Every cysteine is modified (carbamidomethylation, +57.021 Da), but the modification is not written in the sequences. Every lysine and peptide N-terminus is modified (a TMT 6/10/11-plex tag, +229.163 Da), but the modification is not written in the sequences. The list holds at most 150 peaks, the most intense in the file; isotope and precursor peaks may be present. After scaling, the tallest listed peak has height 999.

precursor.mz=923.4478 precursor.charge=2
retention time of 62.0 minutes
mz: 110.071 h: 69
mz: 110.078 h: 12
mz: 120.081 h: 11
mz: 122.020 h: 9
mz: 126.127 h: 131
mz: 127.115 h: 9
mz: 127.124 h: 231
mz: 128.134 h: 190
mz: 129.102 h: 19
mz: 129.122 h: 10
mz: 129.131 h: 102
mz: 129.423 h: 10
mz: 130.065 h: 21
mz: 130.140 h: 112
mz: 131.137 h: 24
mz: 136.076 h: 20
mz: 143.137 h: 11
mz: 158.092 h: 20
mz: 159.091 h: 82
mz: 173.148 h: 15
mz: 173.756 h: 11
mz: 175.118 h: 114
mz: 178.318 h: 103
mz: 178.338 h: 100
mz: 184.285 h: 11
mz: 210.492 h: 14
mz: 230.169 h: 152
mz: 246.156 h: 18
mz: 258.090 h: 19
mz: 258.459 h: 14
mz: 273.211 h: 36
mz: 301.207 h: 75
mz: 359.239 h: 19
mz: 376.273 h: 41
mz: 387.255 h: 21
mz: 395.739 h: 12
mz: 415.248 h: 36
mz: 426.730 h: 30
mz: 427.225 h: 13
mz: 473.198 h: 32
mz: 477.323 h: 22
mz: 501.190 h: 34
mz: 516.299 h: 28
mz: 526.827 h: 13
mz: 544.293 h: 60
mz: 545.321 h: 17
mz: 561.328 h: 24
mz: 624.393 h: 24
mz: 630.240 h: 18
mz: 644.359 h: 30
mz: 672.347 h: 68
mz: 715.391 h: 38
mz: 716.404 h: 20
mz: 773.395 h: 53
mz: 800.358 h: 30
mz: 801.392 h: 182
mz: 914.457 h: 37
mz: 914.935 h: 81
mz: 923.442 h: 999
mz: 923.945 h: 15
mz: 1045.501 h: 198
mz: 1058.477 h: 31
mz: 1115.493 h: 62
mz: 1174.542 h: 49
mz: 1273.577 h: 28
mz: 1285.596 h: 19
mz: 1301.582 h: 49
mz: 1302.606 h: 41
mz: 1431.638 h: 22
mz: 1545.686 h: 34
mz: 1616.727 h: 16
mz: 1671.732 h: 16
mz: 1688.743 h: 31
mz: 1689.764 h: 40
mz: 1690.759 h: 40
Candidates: {"ANEQEPCGWWLAR": "confident, 99%"}
PTMs: only the fixed ones | Chemical formula: C79[13C]4H121N22[15N]O23S | Calculated monoisotopic mass: 1844.8831 Da | Precursor mass error: -1.1 ppm | Intensity explained: 79% | Backbone bonds with an ion: 11 of 12 | From protein: RNA-binding protein FXR2 (FXR2, P51116) | Location: 81-93 | Species: Homo sapiens | Neutral mass: 1844.881 Da | Order not shown by the fragments: P6-C7
Fragment ions:
prec(2+)	923.442
reporter	127.124
y8	1045.501
reporter	128.134
b5	801.392
intact tag	230.169
reporter	126.127
y1	175.118
reporter	130.140
reporter	129.131
immonium W	159.091
prec-NH3(2+)	914.935
b1	301.207
b4	672.347
b8	1115.493
b3	544.293
a5	773.395
y9	1174.542
b9	1301.582
y10	1302.606
a1	273.211
b2	415.248
internal NEQE	501.190
y12	1545.686
b7	1058.477
internal PCGWWL	800.358
a4	644.359
a3	516.299
a9	1273.577
reporter	131.137
y11	1431.638
a2	387.255
y1-NH3	158.092
internal PC	258.090
y3	359.239
y2	246.156
y4	545.321
prec(2+) 13C	923.945

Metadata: In terms of species, the sample is from Homo sapiens. Sample details: material: cultured cells. The digest was prepared with trypsin. Note that the data were acquired on Orbitrap Fusion Lumos with HCD fragmentation.